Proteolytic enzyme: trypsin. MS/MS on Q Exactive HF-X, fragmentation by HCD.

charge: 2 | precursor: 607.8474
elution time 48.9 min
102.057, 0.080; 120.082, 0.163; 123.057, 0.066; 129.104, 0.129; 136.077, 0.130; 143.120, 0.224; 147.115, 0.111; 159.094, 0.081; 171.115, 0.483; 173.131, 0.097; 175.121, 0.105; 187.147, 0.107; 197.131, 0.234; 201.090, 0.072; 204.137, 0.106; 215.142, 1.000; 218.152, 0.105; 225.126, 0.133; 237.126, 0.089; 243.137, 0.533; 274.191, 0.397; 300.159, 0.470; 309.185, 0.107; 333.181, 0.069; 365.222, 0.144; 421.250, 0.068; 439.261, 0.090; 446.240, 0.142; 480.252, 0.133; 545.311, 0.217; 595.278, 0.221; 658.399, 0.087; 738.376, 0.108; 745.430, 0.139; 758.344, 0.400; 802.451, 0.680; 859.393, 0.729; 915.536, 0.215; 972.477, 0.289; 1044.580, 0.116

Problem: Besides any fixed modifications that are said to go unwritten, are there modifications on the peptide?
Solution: Modifications to report: none.

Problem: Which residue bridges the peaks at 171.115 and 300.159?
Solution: Observed difference: 129.044. Matching residue: glutamate (E). Residue mass: 129.043.

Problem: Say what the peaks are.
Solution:
175.121	y1 +R
274.191	y2 +V
446.240	y4 +GD
545.311	y5 +V
658.399	y6 +I
745.430	y7 +S
802.451	y8 +G
915.536	y9 +I
1044.580	y10 +E
171.115	b2 +VA
300.159	b3 +E
143.120	a2
102.057	immonium E

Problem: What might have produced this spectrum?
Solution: {"VAEIGSIVGDVR": "99%"}

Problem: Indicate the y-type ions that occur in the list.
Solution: y1, y2, y4, y5, y6, y7, y8, y9 and y10.

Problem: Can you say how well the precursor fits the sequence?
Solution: m/z (calc) = 607.8406; error = +11.2 ppm.